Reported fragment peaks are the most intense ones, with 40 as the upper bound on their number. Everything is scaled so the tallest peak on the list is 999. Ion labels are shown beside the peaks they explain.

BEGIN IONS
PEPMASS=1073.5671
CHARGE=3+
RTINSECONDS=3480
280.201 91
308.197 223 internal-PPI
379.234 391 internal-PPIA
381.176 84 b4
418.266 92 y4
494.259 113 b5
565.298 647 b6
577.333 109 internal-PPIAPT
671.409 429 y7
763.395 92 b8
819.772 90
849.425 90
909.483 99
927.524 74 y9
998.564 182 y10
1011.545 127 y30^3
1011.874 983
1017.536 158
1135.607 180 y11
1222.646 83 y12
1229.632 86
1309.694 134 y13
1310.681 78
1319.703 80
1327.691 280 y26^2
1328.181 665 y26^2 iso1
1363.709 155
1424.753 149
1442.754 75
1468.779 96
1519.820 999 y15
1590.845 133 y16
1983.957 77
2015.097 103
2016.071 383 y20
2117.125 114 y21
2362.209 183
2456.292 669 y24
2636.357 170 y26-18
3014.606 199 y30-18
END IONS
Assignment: ADPPIAPTPQNTPLNTAPISSHAQQPGVASIK
Posterior probability: 90%
Lower-ranked matches: n/a
PTMs: none
Monoisotopic mass: 3217.6731 Da
Mass error: +2.0 ppm
Bond coverage: 16 of 31
Protein match: Nucleosome assembly protein (SMACR_04506, A0A8S9A309)

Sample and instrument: The biological source of the sample is Sordaria macrospora. The sample: strain: R19027 (wild type); genotype: wild type; genome: PRJNA391581; material: mycelium; time: 7 days; medium: BMM liquid medium; method: trypsin digestion, pH 8. The protease here was trypsin.